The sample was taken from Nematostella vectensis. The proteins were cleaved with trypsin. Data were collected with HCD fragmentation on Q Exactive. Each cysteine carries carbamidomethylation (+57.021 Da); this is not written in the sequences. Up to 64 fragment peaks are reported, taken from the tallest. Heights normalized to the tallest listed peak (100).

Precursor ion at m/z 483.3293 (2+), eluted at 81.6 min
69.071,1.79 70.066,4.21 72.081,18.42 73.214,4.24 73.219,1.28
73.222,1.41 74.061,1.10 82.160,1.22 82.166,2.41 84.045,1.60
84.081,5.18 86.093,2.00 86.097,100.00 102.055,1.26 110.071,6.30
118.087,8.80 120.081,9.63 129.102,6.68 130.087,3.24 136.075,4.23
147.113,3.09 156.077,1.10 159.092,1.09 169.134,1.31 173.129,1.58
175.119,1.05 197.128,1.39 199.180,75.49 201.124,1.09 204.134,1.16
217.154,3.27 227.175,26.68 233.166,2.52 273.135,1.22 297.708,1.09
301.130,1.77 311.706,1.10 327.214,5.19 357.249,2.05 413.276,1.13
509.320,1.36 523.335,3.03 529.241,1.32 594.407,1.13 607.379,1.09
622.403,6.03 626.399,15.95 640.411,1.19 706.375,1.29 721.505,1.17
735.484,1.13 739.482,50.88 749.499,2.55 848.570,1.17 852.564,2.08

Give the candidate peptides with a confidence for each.
LIIGRPVVV (confident)

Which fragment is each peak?
70.066,P immonium
72.081,V immonium
86.097,L/I immonium
118.087,y1
169.134,internal PV-CO
197.128,internal PV
199.180,a2
217.154,y2
227.175,b2
327.214,internal IGR
413.276,y4
626.399,y6
721.505,a7
739.482,y7
749.499,b7
848.570,b8
852.564,y8

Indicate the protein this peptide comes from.
U6 snRNA-associated Sm-like protein LSm6 (NEMVEDRAFT_v1g193817, A7SUU3), residues 13 to 21.

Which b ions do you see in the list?
b2, b7 and b8.